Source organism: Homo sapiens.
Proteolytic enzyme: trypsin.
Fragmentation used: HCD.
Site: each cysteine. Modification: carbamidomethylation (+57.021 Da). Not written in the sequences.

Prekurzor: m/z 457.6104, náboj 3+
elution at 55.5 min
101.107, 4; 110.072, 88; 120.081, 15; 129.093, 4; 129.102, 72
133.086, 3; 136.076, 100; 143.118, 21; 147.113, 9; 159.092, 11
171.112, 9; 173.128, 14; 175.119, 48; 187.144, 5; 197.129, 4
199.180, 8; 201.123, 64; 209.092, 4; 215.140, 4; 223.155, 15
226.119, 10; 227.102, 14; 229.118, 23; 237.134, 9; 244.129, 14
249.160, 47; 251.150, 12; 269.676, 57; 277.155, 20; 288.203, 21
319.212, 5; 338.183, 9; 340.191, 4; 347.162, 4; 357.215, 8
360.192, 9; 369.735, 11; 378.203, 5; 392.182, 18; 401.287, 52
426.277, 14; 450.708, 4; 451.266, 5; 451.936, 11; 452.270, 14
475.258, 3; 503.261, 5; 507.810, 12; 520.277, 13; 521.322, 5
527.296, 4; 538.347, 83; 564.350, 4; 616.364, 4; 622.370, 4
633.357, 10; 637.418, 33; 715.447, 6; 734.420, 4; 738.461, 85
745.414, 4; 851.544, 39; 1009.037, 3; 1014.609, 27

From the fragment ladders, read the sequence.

A precursor at m/z 457.6104 with charge 3+ means a neutral mass of 1369.809 Da.

In the y series, reading runs from the C-terminus and begins at water plus a proton (19.018):
y1 175.119: +156.101 = R
y2 288.203: +113.084 = L/I
y3 401.287: +113.084 = L/I
y4 538.347: +137.060 = H
y5 637.418: +99.071 = V
y6 738.461: +101.043 = T
y7 851.544: +113.083 = L/I
y8 1014.609: +163.065 = Y
Mass difference, last y ion to MH+: 356.21 = a gap that this step does not resolve

b series, read from the N-terminus, beginning at a proton (1.007):
b2 244.129: +243.122 = a gap, perhaps D + K, or R + S
b3 357.215: +113.086 = L/I
b4 520.277: +163.062 = Y
b5 633.357: +113.080 = L/I

These steps get as far as <243.122>LYLTVHLLR, leaving the gaps open. I and L are not distinguished.

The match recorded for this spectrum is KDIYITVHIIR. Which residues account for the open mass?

The gap of 243.122 is KD, calculated 243.122.
Its calculated mass is 1369.808 Da, and the precursor gives 1369.809.

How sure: secure
Explained peaks: [(101.107, "a1"), (110.072, "immonium H"), (136.076, "immonium Y"), (173.128, "int. TV-CO"), (175.119, "y1"), (187.144, "int. IT-CO"), (197.129, "int. IT-H2O"), (201.123, "int. TV"), (215.140, "int. IT"), (223.155, "int. HI-CO"), (226.119, "b2-H2O"), (227.102, "b2-NH3"), (229.118, "int. DI"), (237.134, "int. VH"), (244.129, "b2"), (249.160, "int. IY-CO"), (251.150, "int. HI"), (269.676, "y4(2+)"), (277.155, "int. IY"), (288.203, "y2"), (319.212, "y5(2+)"), (338.183, "int. TVH"), (340.191, "b3-NH3"), (357.215, "b3"), (360.192, "int. YIT-H2O"), (369.735, "y6(2+)"), (378.203, "int. YIT"), (392.182, "int. DIY"), (401.287, "y3"), (426.277, "y7(2+)"), (451.266, "int. ITVH"), (451.936, "parent-NH3(3+)"), (452.270, "parent-NH3(3+) iso1"), (507.810, "y8(2+)"), (520.277, "b4"), (521.322, "y4-NH3"), (538.347, "y4"), (564.350, "y9(2+)"), (633.357, "b5"), (637.418, "y5"), (738.461, "y6"), (851.544, "y7"), (1014.609, "y8")]